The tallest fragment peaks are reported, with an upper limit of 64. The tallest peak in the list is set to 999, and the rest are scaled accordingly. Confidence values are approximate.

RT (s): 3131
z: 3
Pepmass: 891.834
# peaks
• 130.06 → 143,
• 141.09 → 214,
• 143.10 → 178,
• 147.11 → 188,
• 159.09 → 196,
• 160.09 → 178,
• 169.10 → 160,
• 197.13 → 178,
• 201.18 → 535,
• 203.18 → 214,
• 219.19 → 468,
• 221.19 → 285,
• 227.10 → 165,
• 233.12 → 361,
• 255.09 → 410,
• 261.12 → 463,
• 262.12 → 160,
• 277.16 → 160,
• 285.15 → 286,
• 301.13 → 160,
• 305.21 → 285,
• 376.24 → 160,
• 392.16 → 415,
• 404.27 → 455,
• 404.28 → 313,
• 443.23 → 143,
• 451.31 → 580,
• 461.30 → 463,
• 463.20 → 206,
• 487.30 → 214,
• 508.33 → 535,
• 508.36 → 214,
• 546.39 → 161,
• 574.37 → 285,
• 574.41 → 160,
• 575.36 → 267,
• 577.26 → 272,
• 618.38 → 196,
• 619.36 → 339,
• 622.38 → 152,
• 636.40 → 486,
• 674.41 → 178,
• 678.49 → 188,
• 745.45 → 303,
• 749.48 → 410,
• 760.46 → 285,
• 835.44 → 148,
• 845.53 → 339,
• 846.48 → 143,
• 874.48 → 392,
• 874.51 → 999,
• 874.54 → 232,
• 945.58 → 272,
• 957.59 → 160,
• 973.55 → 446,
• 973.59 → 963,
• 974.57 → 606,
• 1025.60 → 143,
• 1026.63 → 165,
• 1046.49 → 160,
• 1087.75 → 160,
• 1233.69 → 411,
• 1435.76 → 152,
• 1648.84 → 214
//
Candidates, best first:
- [iTRAQ8plex]-VGIWNVPYMANVYLIQGK[iTRAQ8plex] (prob. 0.99)
Elemental formula: C112[13C]14H197N29[15N]2O30S
Calculated monoisotopic mass: 2672.4974 Da
Explained intensity: 40%
Backbone bonds with an ion: 10 of 17
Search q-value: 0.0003
Protein: Procollagen-lysine,2-oxoglutarate 5-dioxygenase 2 (Plod2, Q9R0B9)
Position in protein: 453-470
Taxon: Mus musculus
Order not shown by the fragments: I3-W4, P7-Y8, M9-A10, N11-L14, Q16-G17
Ions assigned:
mz,ion
451.31,y1 +K[iTRAQ8plex]
636.40,y3 +QG
749.48,y4 +I
404.28,b1 +[iTRAQ8plex]-V
461.30,b2 +G
760.46,b4 +IW
874.51,b5 +N
973.59,b6 +V
1233.69,b8 +PY
1435.76,b10 +MA
619.36,y3-NH3
845.53,y5-NH3
546.39,a3
945.58,a6
285.15,internal-ANV
392.16,internal-PYM
463.20,internal-PYMA
159.09,imm(W)
305.21,intact tag

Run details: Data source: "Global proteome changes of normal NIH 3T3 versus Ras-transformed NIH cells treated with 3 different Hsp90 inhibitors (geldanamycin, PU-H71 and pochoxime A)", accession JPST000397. organism=Mus musculus. Experimental condition: material: cultured fibroblast cells; time: 24 h treatment; medium: DMEM with 10% fetal bovine serum; mixed in run: normal NIH-3T3 and Ras-transformed NIH-3T3 cells treated with vehicle (DMSO), geldanamycin, PU-H71 or pochoxime A. The protease here was trypsin. Data were collected on TripleTOF 5600.